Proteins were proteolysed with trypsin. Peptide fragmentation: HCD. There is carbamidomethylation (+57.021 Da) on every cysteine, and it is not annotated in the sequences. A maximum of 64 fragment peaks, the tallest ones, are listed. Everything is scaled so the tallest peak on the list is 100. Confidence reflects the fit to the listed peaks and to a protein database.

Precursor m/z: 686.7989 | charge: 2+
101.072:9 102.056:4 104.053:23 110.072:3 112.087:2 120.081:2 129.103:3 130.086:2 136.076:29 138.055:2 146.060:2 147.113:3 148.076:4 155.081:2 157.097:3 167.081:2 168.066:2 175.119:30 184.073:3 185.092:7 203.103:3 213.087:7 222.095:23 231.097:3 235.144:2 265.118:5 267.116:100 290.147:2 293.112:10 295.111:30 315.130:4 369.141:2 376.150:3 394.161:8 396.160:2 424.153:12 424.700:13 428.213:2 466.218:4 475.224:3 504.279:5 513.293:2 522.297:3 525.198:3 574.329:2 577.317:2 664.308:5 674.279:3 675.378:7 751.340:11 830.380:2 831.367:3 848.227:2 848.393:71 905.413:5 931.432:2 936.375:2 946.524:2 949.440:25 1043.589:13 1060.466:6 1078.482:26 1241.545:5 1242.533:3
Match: MYETPSCTIDR
Chance of being right: 0.99
Mods: only the fixed ones
Calculated mass: 1371.5799 Da
Precursor error: +2.4 ppm
Explained intensity: 81%
Bond coverage: 9 of 10
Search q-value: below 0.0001
Measured neutral mass: 1371.583 Da
Order not fixed by the main ion series: T8-I9
Matched peaks: [(267.116, "a2"), (848.393, "y7"), (175.119, "y1"), (295.111, "b2"), (136.076, "Imm-Y"), (1078.482, "y9"), (949.440, "y8"), (104.053, "Imm-M"), (424.700, "y7^2"), (424.153, "b3"), (751.340, "y6"), (293.112, "YE internal"), (394.161, "YET internal"), (185.092, "PS internal"), (213.087, "ET-H2O internal"), (1060.466, "y9-H2O"), (664.308, "y5"), (265.118, "YE-CO internal"), (1241.545, "y10"), (504.279, "y4"), (102.056, "Imm-E"), (466.218, "y8-H2O^2"), (231.097, "ET internal"), (475.224, "y8^2"), (831.367, "y7-NH3"), (203.103, "ET-CO internal"), (674.279, "PSCTID internal"), (525.198, "b4"), (376.150, "YET-H2O internal"), (157.097, "PS-CO internal"), (290.147, "y2"), (931.432, "y8-H2O"), (167.081, "PS-H2O internal"), (830.380, "y7-H2O"), (396.160, "a3"), (112.087, "Imm-R-NH3")]